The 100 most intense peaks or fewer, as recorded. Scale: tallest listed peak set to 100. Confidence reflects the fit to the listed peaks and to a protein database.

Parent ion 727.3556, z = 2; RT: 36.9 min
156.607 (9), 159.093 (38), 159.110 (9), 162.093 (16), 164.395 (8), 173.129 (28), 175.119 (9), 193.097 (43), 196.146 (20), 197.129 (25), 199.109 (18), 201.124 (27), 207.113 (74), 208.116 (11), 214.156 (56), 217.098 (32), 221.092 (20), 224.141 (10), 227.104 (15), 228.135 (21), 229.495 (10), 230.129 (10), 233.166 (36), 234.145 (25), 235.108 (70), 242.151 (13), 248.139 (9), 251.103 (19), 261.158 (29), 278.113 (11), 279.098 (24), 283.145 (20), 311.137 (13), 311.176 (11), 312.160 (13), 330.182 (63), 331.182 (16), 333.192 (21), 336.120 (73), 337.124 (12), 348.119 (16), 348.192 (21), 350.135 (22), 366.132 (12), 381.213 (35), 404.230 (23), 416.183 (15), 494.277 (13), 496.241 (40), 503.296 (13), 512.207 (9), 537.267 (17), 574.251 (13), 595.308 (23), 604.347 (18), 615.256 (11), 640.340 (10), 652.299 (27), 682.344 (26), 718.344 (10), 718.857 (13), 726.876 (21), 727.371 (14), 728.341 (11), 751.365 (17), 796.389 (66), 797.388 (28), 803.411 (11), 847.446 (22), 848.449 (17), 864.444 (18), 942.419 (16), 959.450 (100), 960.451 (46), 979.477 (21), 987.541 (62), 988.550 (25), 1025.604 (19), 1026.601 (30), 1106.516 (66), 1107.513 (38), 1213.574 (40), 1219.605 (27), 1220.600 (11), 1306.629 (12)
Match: FSLFYNSVDFSK
Probability correct: 0.99
Competing matches: none in contention
Precursor mass error: +2.8 ppm
Share of listed intensity explained: 42%
Backbone bonds with an ion: 10 of 11
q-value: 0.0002
Observed mass: 1452.697 Da
Order taken from the database: S11-K12
Peaks accounted for: 234.145 = y(2); 381.213 = y(3); 496.241 = y(4); 595.308 = y(5); 682.344 = y(6); 796.389 = y(7); 959.450 = y(8); 1106.516 = y(9); 1219.605 = y(10); 1306.629 = y(11); 235.108 = b(2); 348.192 = b(3); 942.419 = y(8)-NH3; 217.098 = b(2)-H2O; 330.182 = b(3)-H2O; 207.113 = a(2); 718.344 = parent-H2O²⁺; 350.135 = int DFS; 208.116 = a(2) iso1; 331.182 = b(3)-H2O iso1; 797.388 = y(7) iso1; 960.451 = y(8) iso1; 1107.513 = y(9) iso1; 1220.600 = y(10) iso1

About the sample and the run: Experimental condition: organism: Plasmodium falciparum; strain: NF54; extract: streptavidin pull-down of biotinylated proteins; method: nanoLC-MS/MS Orbitrap Exploris 480 DDA positive mode. Protein cleavage by trypsin. The data were collected using HCD fragmentation.